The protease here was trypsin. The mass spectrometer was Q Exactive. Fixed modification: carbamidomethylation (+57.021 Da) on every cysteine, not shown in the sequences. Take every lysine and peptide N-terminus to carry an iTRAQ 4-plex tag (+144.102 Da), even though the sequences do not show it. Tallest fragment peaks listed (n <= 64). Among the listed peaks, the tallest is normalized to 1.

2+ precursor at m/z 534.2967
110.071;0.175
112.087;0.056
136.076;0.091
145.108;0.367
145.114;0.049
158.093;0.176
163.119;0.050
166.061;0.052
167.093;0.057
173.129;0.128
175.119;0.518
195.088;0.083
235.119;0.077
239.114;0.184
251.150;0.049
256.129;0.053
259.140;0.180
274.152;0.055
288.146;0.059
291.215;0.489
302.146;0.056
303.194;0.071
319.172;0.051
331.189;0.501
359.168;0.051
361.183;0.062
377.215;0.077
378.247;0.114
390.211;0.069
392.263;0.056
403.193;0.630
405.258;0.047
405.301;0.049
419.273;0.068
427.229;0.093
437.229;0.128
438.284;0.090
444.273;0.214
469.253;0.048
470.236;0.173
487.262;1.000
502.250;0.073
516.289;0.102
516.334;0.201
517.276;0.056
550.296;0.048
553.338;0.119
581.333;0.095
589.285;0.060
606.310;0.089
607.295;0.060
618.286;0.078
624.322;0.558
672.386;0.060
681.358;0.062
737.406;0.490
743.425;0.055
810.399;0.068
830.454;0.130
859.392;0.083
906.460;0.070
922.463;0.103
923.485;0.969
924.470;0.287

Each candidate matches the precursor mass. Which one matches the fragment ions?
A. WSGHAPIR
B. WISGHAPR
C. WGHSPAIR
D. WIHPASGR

Answer: D
How many b and y ions match? 3 for A, 5 for B, 3 for C and 9 for D.

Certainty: confident, 99%
Explained peaks: 175.119 y1 | 319.172 y3 | 390.211 y4 | 487.262 y5 | 624.322 y6 | 737.406 y7 | 331.189 b1 | 444.273 b2 | 581.333 b3 | 158.093 y1-17 | 302.146 y3-17 | 469.253 y5-18 | 470.236 y5-17 | 606.310 y6-18 | 607.295 y6-17 | 303.194 a1 | 553.338 a3 | 235.119 internal HP | 251.150 internal IH | 256.129 internal PAS | 110.071 Imm-H | 112.087 Imm-R-17 | 145.108 cleaved tag